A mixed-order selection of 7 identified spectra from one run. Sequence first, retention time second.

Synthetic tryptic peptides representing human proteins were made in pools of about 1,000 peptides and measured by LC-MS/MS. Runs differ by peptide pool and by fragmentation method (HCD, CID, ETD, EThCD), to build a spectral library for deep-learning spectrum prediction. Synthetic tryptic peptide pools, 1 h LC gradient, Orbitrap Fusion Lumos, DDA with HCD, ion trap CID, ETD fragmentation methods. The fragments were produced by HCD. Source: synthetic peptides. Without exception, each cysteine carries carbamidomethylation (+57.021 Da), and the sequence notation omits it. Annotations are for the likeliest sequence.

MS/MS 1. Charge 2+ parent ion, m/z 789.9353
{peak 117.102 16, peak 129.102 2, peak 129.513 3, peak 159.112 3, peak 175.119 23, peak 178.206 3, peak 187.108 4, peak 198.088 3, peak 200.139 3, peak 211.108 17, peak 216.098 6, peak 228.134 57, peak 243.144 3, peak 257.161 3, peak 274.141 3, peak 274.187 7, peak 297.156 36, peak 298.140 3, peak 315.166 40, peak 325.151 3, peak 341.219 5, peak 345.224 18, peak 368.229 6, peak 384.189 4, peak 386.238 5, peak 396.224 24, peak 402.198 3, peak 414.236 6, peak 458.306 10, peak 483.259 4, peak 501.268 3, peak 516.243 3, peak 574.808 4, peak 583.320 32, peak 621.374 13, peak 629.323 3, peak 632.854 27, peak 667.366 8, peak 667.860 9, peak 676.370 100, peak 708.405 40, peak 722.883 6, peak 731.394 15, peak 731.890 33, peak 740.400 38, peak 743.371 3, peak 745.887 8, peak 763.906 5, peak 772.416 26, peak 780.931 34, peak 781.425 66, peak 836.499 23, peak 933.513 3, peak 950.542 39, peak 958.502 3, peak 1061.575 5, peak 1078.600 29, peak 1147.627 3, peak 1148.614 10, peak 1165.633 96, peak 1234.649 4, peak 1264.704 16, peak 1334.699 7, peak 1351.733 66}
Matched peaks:
ion	m/z
y1 +R	175.119
y2 +V	274.187
y3 +A	345.224
y4 +L	458.306
y5 +Y	621.374
y6 +S	708.405
y7 +K	836.499
y8 +N	950.542
y9 +Q	1078.600
y10 +S	1165.633
y10 2+	583.320
y11 +V	1264.704
y11 2+	632.854
y12 +S	1351.733
y12 2+	676.370
y13 2+ +Q	740.400
b2 +VQ	228.134
b3 +S	315.166
b4 +V	414.236
b5 +S	501.268
b6 +Q	629.323
b7 +N	743.371
b9 +KS	958.502
b11 +YL	1234.649
y2-NH3	257.161
y8-NH3	933.513
y9-NH3	1061.575
y10-H2O	1147.627
y10-NH3	1148.614
y10-NH3 2+	574.808
y12-NH3	1334.699
y12-H2O 2+	667.366
y12-NH3 2+	667.860
y13-H2O 2+	731.394
y13-NH3 2+	731.890
b2-NH3	211.108
b3-H2O	297.156
b3-NH3	298.140
b4-H2O	396.224
b5-H2O	483.259
a2	200.139
a4	386.238
prec-H2O 2+	780.931
prec-NH3 2+	781.425
int(SV-CO)	159.112
int(SV)	187.108
int(QS-H2O)	198.088
int(QS)	216.098
int(NK)	243.144
int(SVS)	274.141
int(QSVS)	402.198
Shortlist: {"VQSVSQNKSYLAVR": 0.99}
Elution time: 23.7 minutes

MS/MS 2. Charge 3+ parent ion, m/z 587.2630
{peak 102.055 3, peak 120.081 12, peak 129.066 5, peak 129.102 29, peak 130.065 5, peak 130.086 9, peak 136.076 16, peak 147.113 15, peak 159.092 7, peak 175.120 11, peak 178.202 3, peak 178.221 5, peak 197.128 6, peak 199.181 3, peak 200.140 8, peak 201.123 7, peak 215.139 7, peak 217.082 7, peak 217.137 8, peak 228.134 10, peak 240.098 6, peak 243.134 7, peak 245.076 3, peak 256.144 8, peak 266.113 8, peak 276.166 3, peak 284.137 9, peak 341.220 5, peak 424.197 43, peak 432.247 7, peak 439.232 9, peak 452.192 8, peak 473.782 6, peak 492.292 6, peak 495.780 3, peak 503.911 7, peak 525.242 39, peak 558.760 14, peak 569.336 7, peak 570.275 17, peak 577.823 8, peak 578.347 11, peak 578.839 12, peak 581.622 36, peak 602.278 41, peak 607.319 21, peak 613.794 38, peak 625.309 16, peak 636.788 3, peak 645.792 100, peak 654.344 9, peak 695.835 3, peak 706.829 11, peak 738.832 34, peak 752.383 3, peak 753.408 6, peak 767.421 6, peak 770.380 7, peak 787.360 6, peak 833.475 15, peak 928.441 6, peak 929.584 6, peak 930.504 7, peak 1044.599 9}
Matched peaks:
ion	m/z
y1 +R	175.120
y2 +T	276.166
y3 +Y	439.232
y4 +W	625.309
y5 +K	753.408
y8 2+ +SM(+15.99)E	558.760
y9 2+ +S	602.278
y10 2+ +S	645.792
y11 2+ +W	738.832
y12 2+ +P	787.360
y12 3+	525.242
y9-CH4SO 2+	570.275
y10-CH4SO 2+	613.794
y10-H2O 2+	636.788
y11-CH4SO 2+	706.829
b3-H2O	266.113
b4-H2O	452.192
a1	102.055
imm. Y	136.076
imm. W	159.092
Shortlist: {"EGPWSSSM(+15.99)EKWYTR": 0.99}
Elution time: 32.3 minutes

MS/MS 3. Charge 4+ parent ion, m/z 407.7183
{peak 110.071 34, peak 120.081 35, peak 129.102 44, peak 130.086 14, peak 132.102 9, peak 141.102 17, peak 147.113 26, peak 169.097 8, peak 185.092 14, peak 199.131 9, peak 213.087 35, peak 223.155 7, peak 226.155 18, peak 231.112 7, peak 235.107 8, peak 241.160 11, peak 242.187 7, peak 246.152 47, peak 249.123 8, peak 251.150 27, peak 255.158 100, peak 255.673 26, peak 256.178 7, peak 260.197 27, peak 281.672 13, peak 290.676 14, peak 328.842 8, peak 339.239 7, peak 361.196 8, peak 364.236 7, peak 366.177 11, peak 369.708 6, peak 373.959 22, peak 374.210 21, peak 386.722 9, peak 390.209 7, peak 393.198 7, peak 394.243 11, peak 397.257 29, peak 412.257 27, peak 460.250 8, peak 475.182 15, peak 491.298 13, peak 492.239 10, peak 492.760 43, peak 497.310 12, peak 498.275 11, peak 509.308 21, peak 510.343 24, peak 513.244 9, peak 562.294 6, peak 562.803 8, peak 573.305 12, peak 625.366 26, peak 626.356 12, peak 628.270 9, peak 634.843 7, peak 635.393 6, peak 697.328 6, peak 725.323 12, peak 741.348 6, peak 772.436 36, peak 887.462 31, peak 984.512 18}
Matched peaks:
ion	m/z
y1 +K	147.113
y2 +L	260.197
y3 +H	397.257
y3 2+	199.131
y4 +L	510.343
y4 2+	255.673
y5 +D	625.366
y6 +F	772.436
y6 2+	386.722
y7 +D	887.462
y8 +P	984.512
y8 2+	492.760
y8 3+	328.842
b2 +AP	169.097
b5 +KIS	497.310
y1-H2O	129.102
y1-NH3	130.086
y2-H2O	242.187
a2	141.102
int(PD-CO)	185.092
int(PD)	213.087
int(LH-CO)	223.155
int(PK)	226.155
int(LH)	251.150
int(PKI)	339.239
int(LHL)	364.236
int(DLH)	366.177
int(PDFD)	475.182
int(FDLH)	513.244
int(PKISM(+15.99))	573.305
int(PDFDLH)	725.323
imm. H	110.071
imm. F	120.081
y4 2+ M+1	256.178
Shortlist: {"APKISM(+15.99)PDFDLHLK": 0.99}
Elution time: 35.0 minutes

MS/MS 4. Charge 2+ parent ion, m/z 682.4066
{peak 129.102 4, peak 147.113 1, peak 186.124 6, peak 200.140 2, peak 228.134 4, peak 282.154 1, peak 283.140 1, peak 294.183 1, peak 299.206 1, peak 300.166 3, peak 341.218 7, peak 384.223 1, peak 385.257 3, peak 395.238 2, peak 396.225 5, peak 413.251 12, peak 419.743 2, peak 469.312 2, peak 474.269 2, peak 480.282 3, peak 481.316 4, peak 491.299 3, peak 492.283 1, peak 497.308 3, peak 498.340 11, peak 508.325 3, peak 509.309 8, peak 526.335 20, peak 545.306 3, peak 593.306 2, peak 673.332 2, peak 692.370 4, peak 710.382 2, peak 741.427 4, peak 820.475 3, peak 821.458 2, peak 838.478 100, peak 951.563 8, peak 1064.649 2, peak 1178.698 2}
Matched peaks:
ion	m/z
y1 +K	147.113
y5	474.269
y6 +A	545.306
y8 +PV	741.427
y9 +P	838.478
y9 2+	419.743
y10 +I	951.563
y11 +L	1064.649
y12 +N	1178.698
b2 +GK	186.124
b3 +N	300.166
b4 +L	413.251
b5 +I	526.335
y1-H2O	129.102
y9-NH3	821.458
b3-H2O	282.154
b3-NH3	283.140
b4-H2O	395.238
b4-NH3	396.225
b5-H2O	508.325
b5-NH3	509.309
a4	385.257
a5	498.340
int(NL-CO)	200.140
int(NL)	228.134
int(PPV)	294.183
int(NLI)	341.218
int(KNLI)	469.312
Shortlist: {"GKNLIPPVAGGNVK": 0.99}
Elution time: 28.3 minutes

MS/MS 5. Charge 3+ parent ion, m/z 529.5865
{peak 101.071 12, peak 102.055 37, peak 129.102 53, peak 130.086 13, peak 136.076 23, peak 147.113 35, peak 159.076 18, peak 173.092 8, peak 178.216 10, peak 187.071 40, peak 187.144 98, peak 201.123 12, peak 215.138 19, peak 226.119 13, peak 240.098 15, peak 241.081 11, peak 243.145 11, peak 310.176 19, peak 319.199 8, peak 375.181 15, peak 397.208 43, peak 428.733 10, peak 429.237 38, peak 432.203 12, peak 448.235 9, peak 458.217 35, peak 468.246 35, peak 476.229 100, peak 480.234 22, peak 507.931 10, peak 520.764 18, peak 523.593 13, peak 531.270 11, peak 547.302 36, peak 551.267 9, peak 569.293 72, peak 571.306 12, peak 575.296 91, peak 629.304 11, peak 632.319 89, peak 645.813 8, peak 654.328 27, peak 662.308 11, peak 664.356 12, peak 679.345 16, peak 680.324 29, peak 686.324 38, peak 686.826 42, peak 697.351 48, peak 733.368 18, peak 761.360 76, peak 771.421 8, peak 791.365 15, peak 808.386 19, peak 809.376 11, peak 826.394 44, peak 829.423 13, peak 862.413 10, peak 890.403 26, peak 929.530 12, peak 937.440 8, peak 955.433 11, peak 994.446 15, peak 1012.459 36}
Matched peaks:
ion	m/z
y1 +K	147.113
y2 +Y	310.176
y3 +S	397.208
y4 +A	468.246
y5 +T	569.293
y6 +Q	697.351
y7 +E	826.394
y8 +E	955.433
y9 +G	1012.459
b3 +RSM	375.181
b4 +T	476.229
b5 +V	575.296
b6 +G	632.319
b7 +E	761.360
b8 +E	890.403
y1-H2O	129.102
y1-NH3	130.086
y6-H2O	679.345
y6-NH3	680.324
y7-H2O	808.386
y9-H2O	994.446
b4-H2O	458.217
a4	448.235
a5	547.302
a7	733.368
a8	862.413
int(AS)	159.076
int(TA)	173.092
int(GE)	187.071
int(TV)	201.123
imm. Q	101.071
imm. E	102.055
imm. Y	136.076
y7-H2O M+1	809.376
Shortlist: {"RSMTVGEEQTASYK": 0.99}
Elution time: 19.1 minutes

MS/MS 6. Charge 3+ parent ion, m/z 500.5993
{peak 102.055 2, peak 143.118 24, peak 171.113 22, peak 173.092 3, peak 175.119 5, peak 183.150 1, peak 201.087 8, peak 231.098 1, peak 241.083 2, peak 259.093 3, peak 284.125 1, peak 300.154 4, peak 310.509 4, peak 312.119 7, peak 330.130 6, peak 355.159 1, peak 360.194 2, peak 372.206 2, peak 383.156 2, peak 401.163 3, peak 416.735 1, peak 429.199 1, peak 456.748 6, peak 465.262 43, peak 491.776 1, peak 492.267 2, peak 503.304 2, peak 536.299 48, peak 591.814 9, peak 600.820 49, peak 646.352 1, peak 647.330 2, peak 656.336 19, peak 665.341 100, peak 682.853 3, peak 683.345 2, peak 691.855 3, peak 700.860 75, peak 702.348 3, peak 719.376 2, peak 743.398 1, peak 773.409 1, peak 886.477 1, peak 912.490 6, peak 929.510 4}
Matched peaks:
ion	m/z
y1 +R	175.119
y4 +TAR	503.304
y6 +SE	719.376
y6 2+	360.194
y7 2+ +L	416.735
y8 +P	929.510
y8 2+	465.262
y10 2+ +AA	536.299
y11 2+ +E	600.820
y12 2+ +E	665.341
y13 2+ +A	700.860
b2 +VA	171.113
b3 +E	300.154
b4 +E	429.199
y6-NH3	702.348
y8-NH3	912.490
y8-NH3 2+	456.748
y9-H2O 2+	491.776
y9-NH3 2+	492.267
y11-H2O 2+	591.814
y12-H2O 2+	656.336
y13-H2O 2+	691.855
a2	143.118
int(TA)	173.092
int(AE)	201.087
int(ET)	231.098
int(EE-H2O)	241.083
int(EE)	259.093
int(AEE-H2O)	312.119
int(AEE)	330.130
int(AEEA)	401.163
imm. E	102.055
Shortlist: {"VAEEAAPLSETARR": 0.99}
Elution time: 20.9 minutes

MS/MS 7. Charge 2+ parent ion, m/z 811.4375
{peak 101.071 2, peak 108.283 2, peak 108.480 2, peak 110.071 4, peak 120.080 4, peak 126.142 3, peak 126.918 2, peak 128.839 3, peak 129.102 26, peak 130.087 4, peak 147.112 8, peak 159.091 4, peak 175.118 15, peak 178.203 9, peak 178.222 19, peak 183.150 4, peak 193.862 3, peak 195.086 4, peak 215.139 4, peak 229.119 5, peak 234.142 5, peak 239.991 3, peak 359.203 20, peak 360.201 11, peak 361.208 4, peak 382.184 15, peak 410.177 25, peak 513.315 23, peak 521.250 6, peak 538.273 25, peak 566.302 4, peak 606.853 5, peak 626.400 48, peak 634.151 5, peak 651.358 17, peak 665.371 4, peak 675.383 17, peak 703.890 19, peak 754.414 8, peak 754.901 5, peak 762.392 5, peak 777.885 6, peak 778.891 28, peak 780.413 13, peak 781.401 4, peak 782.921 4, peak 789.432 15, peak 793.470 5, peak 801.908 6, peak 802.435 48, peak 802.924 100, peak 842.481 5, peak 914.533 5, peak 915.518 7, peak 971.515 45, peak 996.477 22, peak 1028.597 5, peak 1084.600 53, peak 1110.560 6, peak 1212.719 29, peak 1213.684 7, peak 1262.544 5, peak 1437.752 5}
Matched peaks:
ion	m/z
y1 +R	175.118
y4 +PQI	513.315
y5 +L	626.400
y7 +TD	842.481
y8 +E	971.515
y9 +I	1084.600
y10 2+ +K	606.853
y11 2+ +H	675.383
y12 2+ +G	703.890
y13 2+ +T	754.414
b4	410.177
b5 +K	538.273
b6 +I	651.358
b9 +ETD	996.477
b5-NH3	521.250
b7-H2O	762.392
a4	382.184
prec-H2O 2+	802.435
prec-NH3 2+	802.924
int(GH)	195.086
int(DL)	229.119
imm. Q	101.071
imm. H	110.071
Shortlist: {"NTGHKIETDLPQIR": 0.99}
Elution time: 45.7 minutes